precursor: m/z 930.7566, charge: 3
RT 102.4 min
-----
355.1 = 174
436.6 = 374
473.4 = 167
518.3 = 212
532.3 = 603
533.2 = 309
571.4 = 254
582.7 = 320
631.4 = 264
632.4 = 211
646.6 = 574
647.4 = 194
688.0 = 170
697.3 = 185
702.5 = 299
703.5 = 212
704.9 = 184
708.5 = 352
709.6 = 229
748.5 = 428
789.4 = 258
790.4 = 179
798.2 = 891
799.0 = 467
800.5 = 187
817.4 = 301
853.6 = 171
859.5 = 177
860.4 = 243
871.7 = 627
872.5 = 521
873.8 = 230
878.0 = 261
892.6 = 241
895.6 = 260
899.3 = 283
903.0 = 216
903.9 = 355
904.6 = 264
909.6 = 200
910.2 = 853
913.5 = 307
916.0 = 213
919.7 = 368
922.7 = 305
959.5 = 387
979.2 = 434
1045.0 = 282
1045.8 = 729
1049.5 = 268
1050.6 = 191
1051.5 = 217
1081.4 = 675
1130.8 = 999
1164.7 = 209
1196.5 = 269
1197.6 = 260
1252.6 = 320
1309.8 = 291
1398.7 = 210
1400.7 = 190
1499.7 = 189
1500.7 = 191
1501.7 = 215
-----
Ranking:
1. [TMT6plex]-ELVHYYEQTSDM[Oxidation]MTDAVNENR - 0.75
2. [TMT6plex]-ELVHYYEQTSDMM[Oxidation]TDAVNENR - 0.20
Same sequence; the site is what is uncertain.
Organism: Homo sapiens; Measured neutral mass: 2789.248 Da
Matched peaks, assuming the first: 355.1 b4++ | 436.6 b5++ | 532.3 y4 | 571.4 b3 | 582.7 b7++ | 631.4 y5 | 646.6 b8++ | 702.5 y6 | 708.5 b4 | 798.2 b11++ | 800.5 y7-NH3 | 817.4 y7 | 853.6 b5-H2O | 871.7 b12++ or b5 | 1045.0 b15++ | 1049.5 y9 | 1050.6 y9 isotope | 1196.5 y10 | 1398.7 y12 | 1499.7 y13 | 1500.7 y13 isotope

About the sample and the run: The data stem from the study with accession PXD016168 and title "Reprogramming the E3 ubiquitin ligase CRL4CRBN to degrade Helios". The sample material stems from Homo sapiens. Sample details: run type: fraction series; strain: Jurkat; material: cells; health: T-cell acute lymphoblastic leukemia cell line; time: 4 hours; tmt channels: vehicle (DMSO) x3, ALV1 1 µM, ALV2 1 µM; fraction: 17. Digest: trypsin. Mass spectrometer: Orbitrap Fusion Lumos. Fragmentation method: CID. The fragment scans are low resolution (about ±0.5 m/z).